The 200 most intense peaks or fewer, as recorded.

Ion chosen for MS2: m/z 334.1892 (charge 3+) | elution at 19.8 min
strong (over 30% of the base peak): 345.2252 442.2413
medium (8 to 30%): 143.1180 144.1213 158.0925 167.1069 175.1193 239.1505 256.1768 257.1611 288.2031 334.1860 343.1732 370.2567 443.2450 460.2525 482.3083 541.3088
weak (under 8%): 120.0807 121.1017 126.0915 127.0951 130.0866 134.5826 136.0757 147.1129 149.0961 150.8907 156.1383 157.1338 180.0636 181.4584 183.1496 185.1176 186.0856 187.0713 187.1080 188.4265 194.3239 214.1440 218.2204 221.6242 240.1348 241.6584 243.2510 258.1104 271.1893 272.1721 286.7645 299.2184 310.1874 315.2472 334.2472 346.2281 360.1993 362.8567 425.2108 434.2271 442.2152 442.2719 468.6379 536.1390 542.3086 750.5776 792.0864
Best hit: VRADVDGLR
How sure: very high
Modified residues: none
Formula: C41H73N15O14
Mass error: -0.4 ppm
Intensity explained: 63%
Bonds covered: 6 of 8
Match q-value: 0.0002
Measured neutral mass: 999.546 Da
Order not shown by the fragments: V1-R2, A3-D4
What each peak is: 120.0807 is b2-NH3 2+; 158.0925 is y1-NH3; 175.1193 is y1; 187.0713 is internal-AD; 221.6242 is b4 2+; 239.1505 is b2-NH3; 256.1768 is b2; 288.2031 is y2; 299.2184 is a3; 310.1874 is b3-NH3; 343.1732 is internal-RAD; 345.2252 is y3; 346.2281 is y3 iso1; 425.2108 is b4-NH3; 442.2413 is b4; 443.2450 is b4 iso1; 460.2525 is y4; 541.3088 is b5; 542.3086 is b5 iso1

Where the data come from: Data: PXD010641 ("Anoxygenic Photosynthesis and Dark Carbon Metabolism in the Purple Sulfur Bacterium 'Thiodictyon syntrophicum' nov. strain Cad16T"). The sample was prepared from Candidatus Thiodictyon syntrophicum str. Cad16. The sample: strain: Cad16T; genome: GCA_002813775.1; material: cells from in situ dialysis bag culture; medium: autotrophic Pfennig's medium II; setting: Lake Cadagno chemocline, in situ. Proteolysis was carried out with trypsin. Spectra from Q Exactive, fragmentation method HCD.